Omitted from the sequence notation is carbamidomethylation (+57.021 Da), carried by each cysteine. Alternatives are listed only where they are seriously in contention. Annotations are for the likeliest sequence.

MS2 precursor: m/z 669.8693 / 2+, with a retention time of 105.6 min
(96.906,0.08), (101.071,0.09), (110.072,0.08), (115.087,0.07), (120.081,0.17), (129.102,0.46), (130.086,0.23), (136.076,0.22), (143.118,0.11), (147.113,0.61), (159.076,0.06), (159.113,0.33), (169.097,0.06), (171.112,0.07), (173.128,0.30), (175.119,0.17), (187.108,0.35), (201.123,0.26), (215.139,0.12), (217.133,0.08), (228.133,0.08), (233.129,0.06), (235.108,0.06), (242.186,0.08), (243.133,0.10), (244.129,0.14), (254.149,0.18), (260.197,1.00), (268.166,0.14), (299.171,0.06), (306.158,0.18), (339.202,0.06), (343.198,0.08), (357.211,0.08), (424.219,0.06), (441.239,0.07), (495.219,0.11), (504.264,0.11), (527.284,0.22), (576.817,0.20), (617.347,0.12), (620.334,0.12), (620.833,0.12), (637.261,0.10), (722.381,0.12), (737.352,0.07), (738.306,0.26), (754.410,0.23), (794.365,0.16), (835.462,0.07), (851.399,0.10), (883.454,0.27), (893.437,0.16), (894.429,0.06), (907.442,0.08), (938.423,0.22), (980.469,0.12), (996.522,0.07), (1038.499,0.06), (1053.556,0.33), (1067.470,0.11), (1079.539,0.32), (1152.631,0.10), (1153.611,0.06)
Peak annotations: Imm-H (110.072), y1-H2O (129.102), y1-NH3 (130.086), int. GL-CO (143.118), y1 (147.113), a2 (159.113), b2-H2O (169.097), int. GL (171.112), b2 (187.108), int. LE-CO (215.139), y2-H2O (242.186), int. LE (243.133), int. SVG (244.129), y2 (260.197), b3-H2O (268.166), b4 (343.198), y3-H2O (357.211), int. HIED (495.219), y4 (504.264), y9^2+ (527.284), y10^2+ (576.817), y5 (617.347), y11^2+ (620.334), y11^2+ M+1 (620.833), b7 (722.381), y6 (754.410), b8 (835.462), y7 (883.454), y9 (1053.556), b10 (1079.539), y10 (1152.631)
Peptide matches:
* VSVGLEHIEDIK - high
Modifications: none; Molecular formula: C59H99N15O20; Error: +3.7 ppm; Cleavages seen: 10 of 11; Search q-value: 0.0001; Neutral mass: 1337.724 Da; Order not shown by the fragments: E9-D10

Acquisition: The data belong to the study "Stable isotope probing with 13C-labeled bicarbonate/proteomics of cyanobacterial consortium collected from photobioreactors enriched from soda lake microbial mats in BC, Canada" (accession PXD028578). Experimental condition: organism: cyanobacterial consortium (Candidatus Phormidium alkaliphilum with heterotrophic bacteria); material: cell pellet; treatment: 13C-bicarbonate (2% 13C); setting: stirred photobioreactor, 16:8 h light:dark. Proteolysis was carried out with trypsin. Fragmentation by HCD; spectra measured on Q Exactive.